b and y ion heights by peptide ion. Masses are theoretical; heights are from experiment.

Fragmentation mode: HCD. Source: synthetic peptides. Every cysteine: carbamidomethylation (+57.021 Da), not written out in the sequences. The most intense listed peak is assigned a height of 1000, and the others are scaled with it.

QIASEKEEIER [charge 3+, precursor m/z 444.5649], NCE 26
175.119 (140) = y1
209.126 (20) = y3++
242.150 (30) = b2
304.162 (120) = y2
393.703 (30) = b7++
402.217 (210) = y6++
417.246 (160) = y3
458.225 (50) = b8++
466.738 (100) = y7++
510.254 (550) = y8++
529.262 (20) = b5
545.772 (1000) = y9++
546.288 (690) = y4
602.314 (70) = y10++
675.331 (340) = y5
803.426 (70) = y6
932.468 (30) = y7

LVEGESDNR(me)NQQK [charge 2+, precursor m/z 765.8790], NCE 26
213.160 (250) = b2
275.171 (50) = y2
342.202 (50) = b3
502.249 (50) = y8++
528.266 (60) = b5
595.281 (760) = y10++
628.797 (80) = b11++
659.803 (1000) = y11++
692.826 (220) = b12++
709.337 (240) = y12++
730.325 (230) = b7
801.433 (400) = y6
916.460 (60) = y7
1003.492 (180) = y8
1014.485 (60) = b9
1128.528 (50) = b10
1189.556 (140) = y10
1256.587 (200) = b11
1318.598 (240) = y11
1384.645 (60) = b12

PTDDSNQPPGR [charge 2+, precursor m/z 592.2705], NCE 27
175.119 (20) = y1
199.108 (200) = b2
232.140 (10) = y2
314.135 (90) = b3
329.193 (130) = y3
426.246 (1000) = y4
429.162 (190) = b4
516.194 (60) = b5
543.744 (50) = y10++
554.305 (80) = y5
630.237 (60) = b6
668.347 (120) = y6
755.379 (180) = y7
758.295 (270) = b7
855.348 (50) = b8
870.406 (130) = y8
985.433 (500) = y9
1086.481 (300) = y10

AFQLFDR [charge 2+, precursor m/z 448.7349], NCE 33
175.119 (910) = y1
219.113 (230) = b2
290.146 (210) = y2
347.171 (80) = b3
437.214 (790) = y3
550.298 (1000) = y4
678.357 (980) = y5

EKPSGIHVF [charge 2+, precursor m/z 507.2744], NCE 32
166.086 (460) = y1
258.145 (30) = b2
265.155 (80) = y2
286.663 (20) = y5++
355.198 (70) = b3
375.201 (100) = b7++
378.706 (210) = y7++
402.214 (270) = y3
424.735 (110) = b8++
442.753 (40) = y8++
515.298 (30) = y4
572.319 (110) = y5
659.351 (120) = y6
749.394 (40) = b7
756.404 (1000) = y7
848.462 (160) = b8

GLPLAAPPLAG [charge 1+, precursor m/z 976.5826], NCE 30
268.166 (20) = b3
357.213 (70) = y4
381.250 (20) = b4
452.287 (50) = b5
454.266 (1000) = y5
523.324 (60) = b6
525.303 (30) = y6
620.377 (20) = b7
806.477 (10) = y9
830.513 (10) = b9
901.551 (10) = b10

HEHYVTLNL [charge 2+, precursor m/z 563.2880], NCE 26
132.102 (100) = y1
246.145 (710) = y2
267.109 (60) = b2
333.653 (70) = b5++
359.229 (90) = y3
384.177 (450) = b6++
404.168 (50) = b3
440.719 (330) = b7++
460.277 (100) = y4
497.741 (1000) = b8++
567.231 (160) = b4
666.299 (550) = b5
767.347 (380) = b6
880.431 (520) = b7
994.474 (210) = b8

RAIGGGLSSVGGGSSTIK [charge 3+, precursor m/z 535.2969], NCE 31
147.113 (70) = y1
256.651 (10) = b6++
260.197 (40) = y2
313.193 (110) = b7++
341.230 (20) = b3
356.709 (60) = b8++
361.245 (30) = y3
403.224 (30) = y9++
448.277 (30) = y4
455.272 (20) = b5
512.294 (380) = b6
535.309 (70) = y5
592.330 (70) = y6
625.378 (230) = b7
649.352 (210) = y7
672.847 (10) = b16++
706.373 (1000) = y8
712.410 (110) = b8
799.442 (250) = b9
805.441 (80) = y9
892.473 (40) = y10
898.510 (20) = b10
979.505 (20) = y11